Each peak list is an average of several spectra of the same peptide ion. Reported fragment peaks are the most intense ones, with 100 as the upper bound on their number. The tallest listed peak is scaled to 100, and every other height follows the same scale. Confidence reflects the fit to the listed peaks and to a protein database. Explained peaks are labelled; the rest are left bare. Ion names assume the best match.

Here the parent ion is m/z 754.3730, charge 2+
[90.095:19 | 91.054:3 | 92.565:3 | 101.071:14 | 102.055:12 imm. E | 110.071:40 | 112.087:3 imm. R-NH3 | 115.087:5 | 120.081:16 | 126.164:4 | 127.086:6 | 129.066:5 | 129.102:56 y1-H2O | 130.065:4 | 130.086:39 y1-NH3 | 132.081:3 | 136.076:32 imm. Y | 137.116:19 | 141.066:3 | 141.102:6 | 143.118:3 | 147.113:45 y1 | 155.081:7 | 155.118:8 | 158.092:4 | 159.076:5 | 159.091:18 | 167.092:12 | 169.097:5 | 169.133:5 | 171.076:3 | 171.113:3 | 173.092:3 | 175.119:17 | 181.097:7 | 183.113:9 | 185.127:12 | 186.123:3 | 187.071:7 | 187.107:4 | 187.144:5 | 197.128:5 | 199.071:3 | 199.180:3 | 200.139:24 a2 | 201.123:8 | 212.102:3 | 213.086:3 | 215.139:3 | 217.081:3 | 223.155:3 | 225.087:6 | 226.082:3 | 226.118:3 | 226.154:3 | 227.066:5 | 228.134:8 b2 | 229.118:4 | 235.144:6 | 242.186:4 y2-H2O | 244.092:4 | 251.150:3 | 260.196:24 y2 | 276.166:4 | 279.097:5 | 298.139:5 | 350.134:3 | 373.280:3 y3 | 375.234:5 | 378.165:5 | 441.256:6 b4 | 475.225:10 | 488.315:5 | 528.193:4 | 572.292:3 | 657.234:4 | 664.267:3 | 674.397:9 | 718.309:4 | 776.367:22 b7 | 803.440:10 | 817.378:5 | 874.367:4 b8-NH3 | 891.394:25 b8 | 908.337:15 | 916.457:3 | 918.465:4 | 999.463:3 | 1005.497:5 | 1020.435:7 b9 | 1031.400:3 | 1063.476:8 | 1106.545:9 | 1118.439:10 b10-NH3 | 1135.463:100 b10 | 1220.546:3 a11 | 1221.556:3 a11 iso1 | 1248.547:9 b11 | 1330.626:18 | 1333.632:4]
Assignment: NLGRGYDDEDILK
Reliability: 90%
PTMs: none | Formula: C64H102N18O24 | Share of listed intensity explained: 46% | Bonds covered: 8 of 12 | Residues whose order the peaks leave open: N1-L2, G3-R4, G5-D7

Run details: Taxonomy: Escherichia coli. Fragmentation used: HCD.